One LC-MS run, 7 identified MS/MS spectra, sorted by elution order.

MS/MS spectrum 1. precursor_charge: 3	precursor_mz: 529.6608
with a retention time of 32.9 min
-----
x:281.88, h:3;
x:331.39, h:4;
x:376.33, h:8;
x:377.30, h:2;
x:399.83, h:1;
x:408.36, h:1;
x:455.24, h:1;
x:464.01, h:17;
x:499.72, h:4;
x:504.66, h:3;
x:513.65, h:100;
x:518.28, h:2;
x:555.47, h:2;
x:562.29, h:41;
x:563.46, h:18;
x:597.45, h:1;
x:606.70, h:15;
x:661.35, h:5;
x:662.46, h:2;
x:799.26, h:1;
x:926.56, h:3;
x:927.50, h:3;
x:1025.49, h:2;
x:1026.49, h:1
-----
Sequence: (tmt)-ILVDQQVWK(tmt), probability 0.99
Assigned peaks: 376.33 [y1 +K(tmt)]; 562.29 [y2 +W]; 281.88 [y2++]; 661.35 [y3 +V]; 331.39 [y3++]; 555.47 [b3 +(tmt)-ILV]; 926.56 [b6 +DQQ]; 464.01 [b6++]; 513.65 [b7++ +V]; 606.70 [b8++ +W]; 377.30 [y1 isotope]; 563.46 [y2 isotope]; 662.46 [y3 isotope]

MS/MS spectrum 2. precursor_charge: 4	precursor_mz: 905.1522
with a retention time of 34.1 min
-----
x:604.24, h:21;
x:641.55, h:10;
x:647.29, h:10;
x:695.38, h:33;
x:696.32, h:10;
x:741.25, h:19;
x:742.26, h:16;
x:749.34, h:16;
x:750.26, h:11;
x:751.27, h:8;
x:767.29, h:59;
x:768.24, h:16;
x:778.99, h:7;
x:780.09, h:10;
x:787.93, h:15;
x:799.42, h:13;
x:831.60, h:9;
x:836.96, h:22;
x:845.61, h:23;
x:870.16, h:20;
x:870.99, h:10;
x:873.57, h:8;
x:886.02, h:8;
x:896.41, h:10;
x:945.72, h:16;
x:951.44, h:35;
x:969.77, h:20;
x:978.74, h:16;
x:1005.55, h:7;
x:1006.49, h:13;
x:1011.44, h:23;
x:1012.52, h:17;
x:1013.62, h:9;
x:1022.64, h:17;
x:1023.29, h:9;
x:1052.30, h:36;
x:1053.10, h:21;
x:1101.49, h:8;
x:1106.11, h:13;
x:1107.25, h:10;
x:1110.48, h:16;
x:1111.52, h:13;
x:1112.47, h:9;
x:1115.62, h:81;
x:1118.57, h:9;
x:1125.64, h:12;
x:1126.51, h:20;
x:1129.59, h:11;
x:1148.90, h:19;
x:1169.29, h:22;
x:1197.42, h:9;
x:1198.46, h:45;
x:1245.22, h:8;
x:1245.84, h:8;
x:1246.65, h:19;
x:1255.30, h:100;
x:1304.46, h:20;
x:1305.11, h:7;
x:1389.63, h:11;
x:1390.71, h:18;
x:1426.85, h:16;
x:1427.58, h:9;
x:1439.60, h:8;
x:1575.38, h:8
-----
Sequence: (tmt)-EC(cam)FTPFVNGSFFEHDGQPYC(cam)EVHYHER, probability 0.99
Assigned peaks: 604.24 [y4]; 741.25 [y5 +H]; 1129.59 [y8 +C(cam)EV]; 695.38 [y10++ +PY]; 787.93 [y12++ +GQ]; 845.61 [y13++ +D]; 1052.30 [y16++ +FEH]; 1125.64 [y17++ +F]; 1169.29 [y18++ +S]; 1197.42 [y19++ +G]; 767.29 [b4]; 1011.44 [b6 +PF]; 1110.48 [b7 +V]; 896.41 [b13++]; 1022.64 [b15++ +HD]; 1245.22 [b19++]; 1439.60 [b22++ +C(cam)EV]; 1005.55 [b23+++ +H]; 749.34 [b4-H2O]; 951.44 [y23+++ or y7-H2O]; 1389.63 [y10 or b21++]; 768.24 [b4 isotope]; 1012.52 [b6 isotope]; 1111.52 [b7 isotope]

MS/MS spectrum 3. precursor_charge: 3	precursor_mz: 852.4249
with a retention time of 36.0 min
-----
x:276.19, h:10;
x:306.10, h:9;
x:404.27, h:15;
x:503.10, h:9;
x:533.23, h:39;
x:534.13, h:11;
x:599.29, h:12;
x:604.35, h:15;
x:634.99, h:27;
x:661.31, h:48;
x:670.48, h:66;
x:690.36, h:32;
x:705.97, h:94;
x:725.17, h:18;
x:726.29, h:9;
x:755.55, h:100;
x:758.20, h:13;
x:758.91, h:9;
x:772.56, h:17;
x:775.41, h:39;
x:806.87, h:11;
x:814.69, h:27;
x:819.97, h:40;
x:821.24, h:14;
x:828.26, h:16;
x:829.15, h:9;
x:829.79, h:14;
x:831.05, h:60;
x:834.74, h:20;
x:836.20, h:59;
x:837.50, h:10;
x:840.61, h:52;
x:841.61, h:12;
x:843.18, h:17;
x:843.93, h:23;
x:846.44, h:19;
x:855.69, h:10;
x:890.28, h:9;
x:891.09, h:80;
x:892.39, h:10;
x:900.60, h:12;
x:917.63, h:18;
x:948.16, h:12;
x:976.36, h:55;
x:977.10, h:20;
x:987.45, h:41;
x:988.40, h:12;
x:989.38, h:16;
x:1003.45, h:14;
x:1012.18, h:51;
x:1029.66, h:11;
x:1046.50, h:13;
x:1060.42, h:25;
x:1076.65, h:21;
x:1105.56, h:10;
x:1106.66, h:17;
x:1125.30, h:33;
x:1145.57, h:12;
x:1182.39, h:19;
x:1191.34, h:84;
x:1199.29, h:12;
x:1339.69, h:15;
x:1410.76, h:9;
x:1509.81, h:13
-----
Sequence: (tmt)-MEAEPAEPLAAAVEAANGAEQTR, probability 0.99
Assigned peaks: 276.19 [y2 +TR]; 404.27 [y3 +Q]; 533.23 [y4 +E]; 604.35 [y5 +A]; 661.31 [y6 +G]; 775.41 [y7 +N]; 846.44 [y8 +A]; 1046.50 [y10 +EA]; 1145.57 [y11 +V]; 690.36 [b4]; 987.45 [b7 +PAE]; 1339.69 [b11]; 670.48 [b11++]; 1410.76 [b12 +A]; 705.97 [b12++]; 1509.81 [b13 +V]; 755.55 [b13++]; 819.97 [b14++ +E]; 855.69 [b15++ +A]; 891.09 [b16++ +A]; 948.16 [b17++ +N]; 976.36 [b18++ +G]; 1012.18 [b19++ +A]; 1076.65 [b20++ +E]; 1191.34 [b22++ +QT]; 534.13 [y4 isotope]; 988.40 [b7 isotope]

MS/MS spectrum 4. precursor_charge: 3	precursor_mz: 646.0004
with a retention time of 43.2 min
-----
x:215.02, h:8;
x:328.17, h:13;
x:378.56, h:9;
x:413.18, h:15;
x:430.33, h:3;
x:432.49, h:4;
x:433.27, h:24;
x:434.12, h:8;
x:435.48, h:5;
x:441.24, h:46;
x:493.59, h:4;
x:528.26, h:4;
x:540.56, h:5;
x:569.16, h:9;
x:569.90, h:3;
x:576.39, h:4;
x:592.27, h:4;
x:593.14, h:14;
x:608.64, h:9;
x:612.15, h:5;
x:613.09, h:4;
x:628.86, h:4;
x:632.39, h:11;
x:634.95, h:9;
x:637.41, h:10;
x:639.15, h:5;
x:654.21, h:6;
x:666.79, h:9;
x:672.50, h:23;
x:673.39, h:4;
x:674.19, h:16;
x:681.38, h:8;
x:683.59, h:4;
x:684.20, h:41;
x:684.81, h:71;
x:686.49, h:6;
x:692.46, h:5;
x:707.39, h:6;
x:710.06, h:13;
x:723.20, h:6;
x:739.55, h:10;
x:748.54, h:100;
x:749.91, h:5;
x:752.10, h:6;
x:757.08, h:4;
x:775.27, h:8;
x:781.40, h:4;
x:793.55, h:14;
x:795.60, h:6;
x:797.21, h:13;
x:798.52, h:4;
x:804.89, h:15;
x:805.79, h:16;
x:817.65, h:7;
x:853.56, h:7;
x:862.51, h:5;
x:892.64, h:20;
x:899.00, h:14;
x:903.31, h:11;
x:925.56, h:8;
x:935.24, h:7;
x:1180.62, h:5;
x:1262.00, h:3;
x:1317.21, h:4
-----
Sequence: (ac)-AVDIQPAC(cam)LGLYC(cam)GK(tmt), probability 0.99
Assigned peaks: 433.27 [y2 +GK(tmt)]; 593.14 [y3 +C(cam)]; 378.56 [y4++ +Y]; 435.48 [y5++ +L]; 684.81 [y10++]; 748.54 [y11++ +Q]; 804.89 [y12++ +I]; 862.51 [y13++ +D]; 328.17 [b3 +(ac)-AVD]; 441.24 [b4 +I]; 569.16 [b5 +Q]; 1180.62 [b11]; 672.50 [b12++ +Y]; 576.39 [y3-NH3]; 413.18 [a4]; 903.31 [y14-H2O++ or y14-NH3++]; 434.12 [y2 isotope]

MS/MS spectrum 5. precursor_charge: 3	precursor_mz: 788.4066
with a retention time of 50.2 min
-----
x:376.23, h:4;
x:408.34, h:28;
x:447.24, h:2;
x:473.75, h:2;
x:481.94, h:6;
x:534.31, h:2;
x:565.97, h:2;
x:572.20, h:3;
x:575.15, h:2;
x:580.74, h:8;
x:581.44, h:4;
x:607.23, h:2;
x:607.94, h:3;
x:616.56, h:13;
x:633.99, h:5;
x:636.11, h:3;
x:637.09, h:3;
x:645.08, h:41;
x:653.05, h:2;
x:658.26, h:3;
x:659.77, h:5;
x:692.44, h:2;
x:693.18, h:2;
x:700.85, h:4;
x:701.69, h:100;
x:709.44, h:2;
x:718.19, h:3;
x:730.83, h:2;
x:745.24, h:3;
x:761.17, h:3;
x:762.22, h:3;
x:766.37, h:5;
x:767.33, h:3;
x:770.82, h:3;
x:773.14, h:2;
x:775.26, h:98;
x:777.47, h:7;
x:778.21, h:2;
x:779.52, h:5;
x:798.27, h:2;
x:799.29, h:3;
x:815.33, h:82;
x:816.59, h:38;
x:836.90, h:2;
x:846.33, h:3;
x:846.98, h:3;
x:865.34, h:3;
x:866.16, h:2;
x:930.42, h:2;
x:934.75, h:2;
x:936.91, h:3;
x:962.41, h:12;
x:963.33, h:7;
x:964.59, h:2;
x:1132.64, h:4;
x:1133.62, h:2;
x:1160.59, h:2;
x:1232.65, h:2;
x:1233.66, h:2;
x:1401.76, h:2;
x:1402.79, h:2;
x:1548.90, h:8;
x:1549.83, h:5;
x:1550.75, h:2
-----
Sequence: (tmt)-TLMSAEANLAGLFPPNGM(ox)QR, probability 0.90
Assigned peaks: 718.19 [y6]; 815.33 [y7 +P]; 408.34 [y7++]; 962.41 [y8 +F]; 481.94 [y8++]; 1160.59 [b9]; 580.74 [b9++]; 616.56 [b10++ +A]; 645.08 [b11++ +G]; 1401.76 [b12 +L]; 701.69 [b12++]; 1548.90 [b13 +F]; 775.26 [b13++]; 798.27 [y7-NH3]; 692.44 [b12-H2O++]; 963.33 [y8 isotope]; 1402.79 [b12 isotope]; 1549.83 [b13 isotope]

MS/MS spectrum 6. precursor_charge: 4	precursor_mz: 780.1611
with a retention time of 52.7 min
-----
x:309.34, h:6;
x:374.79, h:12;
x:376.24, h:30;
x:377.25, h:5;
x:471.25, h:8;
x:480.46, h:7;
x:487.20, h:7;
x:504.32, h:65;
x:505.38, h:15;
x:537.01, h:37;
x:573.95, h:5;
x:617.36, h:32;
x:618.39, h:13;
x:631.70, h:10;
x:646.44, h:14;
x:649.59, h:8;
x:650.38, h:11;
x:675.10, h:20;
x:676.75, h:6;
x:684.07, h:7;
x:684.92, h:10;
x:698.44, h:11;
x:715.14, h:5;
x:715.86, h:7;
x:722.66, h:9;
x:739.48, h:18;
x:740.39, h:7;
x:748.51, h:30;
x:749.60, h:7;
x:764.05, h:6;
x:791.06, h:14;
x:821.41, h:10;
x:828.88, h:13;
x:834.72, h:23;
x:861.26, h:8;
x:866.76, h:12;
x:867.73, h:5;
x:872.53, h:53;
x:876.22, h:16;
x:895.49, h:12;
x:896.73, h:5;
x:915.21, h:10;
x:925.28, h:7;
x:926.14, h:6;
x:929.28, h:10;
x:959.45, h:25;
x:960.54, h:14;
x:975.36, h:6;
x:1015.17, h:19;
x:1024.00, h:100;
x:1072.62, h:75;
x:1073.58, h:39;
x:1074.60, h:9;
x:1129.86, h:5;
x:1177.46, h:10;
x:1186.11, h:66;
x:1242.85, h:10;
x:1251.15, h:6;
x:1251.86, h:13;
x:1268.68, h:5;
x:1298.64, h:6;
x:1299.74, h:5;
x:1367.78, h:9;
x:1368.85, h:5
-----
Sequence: (tmt)-LTSDPTDIPVVC(cam)LESDNGNIMIQK(tmt), probability 0.99
Assigned peaks: 376.24 [y1 +K(tmt)]; 504.32 [y2 +Q]; 617.36 [y3 +I]; 309.34 [y3++]; 748.51 [y4 +M]; 374.79 [y4++]; 573.95 [y8++]; 675.10 [y10++ +SD]; 739.48 [y11++ +E]; 876.22 [y13++ +C(cam)L]; 1024.00 [y16++ +PVV]; 646.44 [b4]; 959.45 [b7 +PTD]; 537.01 [b8++ +I]; 1268.68 [b10 +PV]; 1367.78 [b11 +V]; 821.41 [b13++ +C(cam)L]; 929.28 [b15++ +ES]; 1251.15 [b21++]; 487.20 [y2-NH3]; 1298.64 [b22-H2O++]; 377.25 [y1 isotope]; 505.38 [y2 isotope]; 749.60 [y4 isotope]; 960.54 [b7 isotope]; 1368.85 [b11 isotope]

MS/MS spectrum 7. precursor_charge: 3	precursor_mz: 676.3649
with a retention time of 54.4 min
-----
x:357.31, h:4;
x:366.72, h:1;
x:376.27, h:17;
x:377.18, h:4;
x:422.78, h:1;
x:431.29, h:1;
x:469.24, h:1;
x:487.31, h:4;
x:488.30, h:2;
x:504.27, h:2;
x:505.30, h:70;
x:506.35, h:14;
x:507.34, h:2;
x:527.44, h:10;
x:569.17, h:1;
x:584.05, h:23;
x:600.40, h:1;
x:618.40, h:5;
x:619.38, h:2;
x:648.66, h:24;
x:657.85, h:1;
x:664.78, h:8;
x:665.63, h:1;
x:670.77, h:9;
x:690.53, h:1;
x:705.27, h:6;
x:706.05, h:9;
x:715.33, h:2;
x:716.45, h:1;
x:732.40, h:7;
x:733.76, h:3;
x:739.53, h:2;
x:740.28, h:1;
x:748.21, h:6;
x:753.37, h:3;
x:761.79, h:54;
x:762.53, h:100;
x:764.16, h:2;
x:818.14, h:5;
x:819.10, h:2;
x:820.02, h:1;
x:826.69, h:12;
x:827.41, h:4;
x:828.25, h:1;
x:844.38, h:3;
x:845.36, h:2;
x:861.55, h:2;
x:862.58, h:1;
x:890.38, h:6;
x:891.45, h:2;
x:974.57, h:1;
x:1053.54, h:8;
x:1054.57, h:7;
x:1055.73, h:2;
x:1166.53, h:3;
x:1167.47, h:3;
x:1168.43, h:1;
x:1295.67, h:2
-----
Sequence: (tmt)-LSEMEAYLENIEK(tmt), probability 0.99
Assigned peaks: 376.27 [y1 +K(tmt)]; 505.30 [y2 +E]; 618.40 [y3 +I]; 732.40 [y4 +N]; 861.55 [y5 +E]; 974.57 [y6 +L]; 890.38 [b6]; 1053.54 [b7 +Y]; 527.44 [b7++]; 1166.53 [b8 +L]; 584.05 [b8++]; 1295.67 [b9 +E]; 648.66 [b9++]; 705.27 [b10++ +N]; 761.79 [b11++ +I]; 826.69 [b12++ +E]; 487.31 [y2-H2O]; 715.33 [y4-NH3]; 844.38 [y5-NH3]; 670.77 [prec-H2O+++]; 377.18 [y1 isotope]; 488.30 [y2-H2O isotope]; 506.35 [y2 isotope]; 619.38 [y3 isotope]; 716.45 [y4-NH3 isotope]; 862.58 [y5 isotope]; 891.45 [b6 isotope]

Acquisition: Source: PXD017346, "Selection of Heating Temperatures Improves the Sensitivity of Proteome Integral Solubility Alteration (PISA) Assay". Taxon: Homo sapiens. Sample conditions: material: cell line lysate. The peptides result from digestion with trypsin. Acquisition: CID on Orbitrap Fusion. Fragment tolerance: 0.5 m/z.